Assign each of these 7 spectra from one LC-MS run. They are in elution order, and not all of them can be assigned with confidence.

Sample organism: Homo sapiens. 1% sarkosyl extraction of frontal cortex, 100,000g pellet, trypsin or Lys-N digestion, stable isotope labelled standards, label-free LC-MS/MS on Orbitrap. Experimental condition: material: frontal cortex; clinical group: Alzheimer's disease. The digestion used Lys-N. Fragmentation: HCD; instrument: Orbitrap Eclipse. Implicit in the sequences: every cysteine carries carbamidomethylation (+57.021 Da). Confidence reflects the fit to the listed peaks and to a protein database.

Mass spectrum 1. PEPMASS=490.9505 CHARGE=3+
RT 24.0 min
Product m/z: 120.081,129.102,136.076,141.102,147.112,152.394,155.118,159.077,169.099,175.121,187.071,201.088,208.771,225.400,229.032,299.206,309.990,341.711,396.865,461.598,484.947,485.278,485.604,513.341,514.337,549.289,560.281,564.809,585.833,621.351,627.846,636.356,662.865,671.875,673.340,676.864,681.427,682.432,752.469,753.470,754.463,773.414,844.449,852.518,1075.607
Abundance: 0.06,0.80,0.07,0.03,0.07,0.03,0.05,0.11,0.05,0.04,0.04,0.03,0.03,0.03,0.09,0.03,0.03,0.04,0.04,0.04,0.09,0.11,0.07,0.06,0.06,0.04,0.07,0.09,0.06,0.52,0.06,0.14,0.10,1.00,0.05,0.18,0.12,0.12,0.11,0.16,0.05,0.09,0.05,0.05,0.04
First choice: KTLQRAPTISERA
Confidence: fairly high
Ion assignments: 484.947 precursor-H2O³⁺; 485.278 precursor-NH3³⁺; 564.809 y10²⁺; 621.351 y11²⁺; 662.865 y12-H2O²⁺; 671.875 y12²⁺; 773.414 y7; 844.449 y8
Further peaks fit a co-eluting peptide: KVAPAPAVVK, 2+, precursor 490.32. Ions: 147.112 y1; 299.206 b3; 513.341 y5; 681.427 y7; 752.469 y8

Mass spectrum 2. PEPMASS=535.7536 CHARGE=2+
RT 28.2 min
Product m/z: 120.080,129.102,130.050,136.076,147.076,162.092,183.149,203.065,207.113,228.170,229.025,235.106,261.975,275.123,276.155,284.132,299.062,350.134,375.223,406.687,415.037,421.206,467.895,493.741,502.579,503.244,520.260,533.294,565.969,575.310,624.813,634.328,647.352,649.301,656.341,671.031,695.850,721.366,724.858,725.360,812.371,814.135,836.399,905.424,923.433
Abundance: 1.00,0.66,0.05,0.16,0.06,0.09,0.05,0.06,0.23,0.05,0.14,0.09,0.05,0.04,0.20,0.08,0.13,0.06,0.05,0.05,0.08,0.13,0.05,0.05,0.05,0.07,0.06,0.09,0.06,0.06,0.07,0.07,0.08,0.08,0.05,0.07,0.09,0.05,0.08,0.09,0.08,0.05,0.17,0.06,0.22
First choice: not identified

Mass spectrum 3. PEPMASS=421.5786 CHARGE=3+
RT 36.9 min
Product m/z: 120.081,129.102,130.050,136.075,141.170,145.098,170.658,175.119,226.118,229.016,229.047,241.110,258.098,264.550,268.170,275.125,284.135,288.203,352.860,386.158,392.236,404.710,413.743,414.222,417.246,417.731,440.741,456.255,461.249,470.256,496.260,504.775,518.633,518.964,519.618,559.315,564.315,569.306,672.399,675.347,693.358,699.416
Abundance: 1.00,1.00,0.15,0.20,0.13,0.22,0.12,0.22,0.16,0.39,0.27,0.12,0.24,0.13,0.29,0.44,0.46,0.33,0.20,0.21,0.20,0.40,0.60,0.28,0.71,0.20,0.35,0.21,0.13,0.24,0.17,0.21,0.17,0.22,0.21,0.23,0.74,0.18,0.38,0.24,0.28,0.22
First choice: KRLATEFELR
Confidence: high
Ion assignments: 120.081 F immonium; 175.119 y1; 288.203 y2; 417.246 y3; 564.315 y4; 675.347 y5-H2O; 693.358 y5; 699.416 b6

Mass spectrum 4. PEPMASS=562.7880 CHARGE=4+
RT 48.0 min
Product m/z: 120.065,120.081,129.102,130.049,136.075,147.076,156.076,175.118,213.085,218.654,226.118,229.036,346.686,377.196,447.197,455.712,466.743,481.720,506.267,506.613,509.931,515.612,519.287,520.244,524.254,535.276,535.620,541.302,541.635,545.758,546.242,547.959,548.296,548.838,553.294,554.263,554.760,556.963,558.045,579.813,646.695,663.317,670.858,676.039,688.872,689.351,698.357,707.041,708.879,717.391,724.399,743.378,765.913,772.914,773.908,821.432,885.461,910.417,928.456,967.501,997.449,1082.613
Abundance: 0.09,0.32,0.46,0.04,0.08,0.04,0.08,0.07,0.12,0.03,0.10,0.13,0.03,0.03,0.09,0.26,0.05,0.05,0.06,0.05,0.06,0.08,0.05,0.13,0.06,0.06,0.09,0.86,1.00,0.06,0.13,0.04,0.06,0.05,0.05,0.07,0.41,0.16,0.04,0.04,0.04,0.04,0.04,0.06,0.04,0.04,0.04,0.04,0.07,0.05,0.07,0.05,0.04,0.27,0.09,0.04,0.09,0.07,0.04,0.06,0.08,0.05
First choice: KKCTVSVETRLNQPQPDFT
Confidence: fairly high
Ion assignments: 120.065 y1; 120.081 F immonium; 129.102 b2²⁺; 466.743 b8²⁺; 515.612 b13³⁺; 547.959 b14³⁺; 548.296 b14³⁺ isotope; 708.879 b12²⁺; 772.914 b13²⁺; 821.432 b14²⁺; 885.461 b15²⁺

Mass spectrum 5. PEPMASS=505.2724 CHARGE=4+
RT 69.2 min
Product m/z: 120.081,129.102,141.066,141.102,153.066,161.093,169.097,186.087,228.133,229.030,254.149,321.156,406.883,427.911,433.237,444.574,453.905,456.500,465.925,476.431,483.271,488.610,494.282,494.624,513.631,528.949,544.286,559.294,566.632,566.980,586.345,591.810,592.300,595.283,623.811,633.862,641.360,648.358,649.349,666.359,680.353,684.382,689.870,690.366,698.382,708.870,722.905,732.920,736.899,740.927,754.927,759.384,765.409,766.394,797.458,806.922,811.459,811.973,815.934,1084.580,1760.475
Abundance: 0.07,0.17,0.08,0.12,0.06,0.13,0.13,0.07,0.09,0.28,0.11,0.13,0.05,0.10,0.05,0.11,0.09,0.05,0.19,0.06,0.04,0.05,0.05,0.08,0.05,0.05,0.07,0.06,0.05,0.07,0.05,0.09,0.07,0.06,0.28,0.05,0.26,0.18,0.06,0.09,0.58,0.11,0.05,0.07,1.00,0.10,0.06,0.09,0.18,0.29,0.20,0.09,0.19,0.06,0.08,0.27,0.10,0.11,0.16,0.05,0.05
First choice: unidentified

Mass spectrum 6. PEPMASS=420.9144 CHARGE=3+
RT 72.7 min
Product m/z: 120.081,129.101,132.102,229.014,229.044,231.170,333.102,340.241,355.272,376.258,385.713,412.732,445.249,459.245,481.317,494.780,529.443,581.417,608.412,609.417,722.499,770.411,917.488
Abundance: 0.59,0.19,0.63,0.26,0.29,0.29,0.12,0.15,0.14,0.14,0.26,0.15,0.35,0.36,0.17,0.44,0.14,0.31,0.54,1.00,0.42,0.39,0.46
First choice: KRAIGEDFVLL
Confidence: fairly high
Ion assignments: 120.081 F immonium; 132.102 y1; 385.713 b7²⁺; 459.245 b8²⁺; 770.411 b7; 917.488 b8

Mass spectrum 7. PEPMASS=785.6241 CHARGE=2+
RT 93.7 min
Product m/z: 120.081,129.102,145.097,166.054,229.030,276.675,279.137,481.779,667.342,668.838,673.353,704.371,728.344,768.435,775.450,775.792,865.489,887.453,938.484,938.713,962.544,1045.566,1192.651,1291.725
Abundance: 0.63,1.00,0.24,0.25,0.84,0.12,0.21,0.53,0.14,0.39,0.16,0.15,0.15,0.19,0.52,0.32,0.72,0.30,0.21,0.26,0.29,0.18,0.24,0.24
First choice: unidentified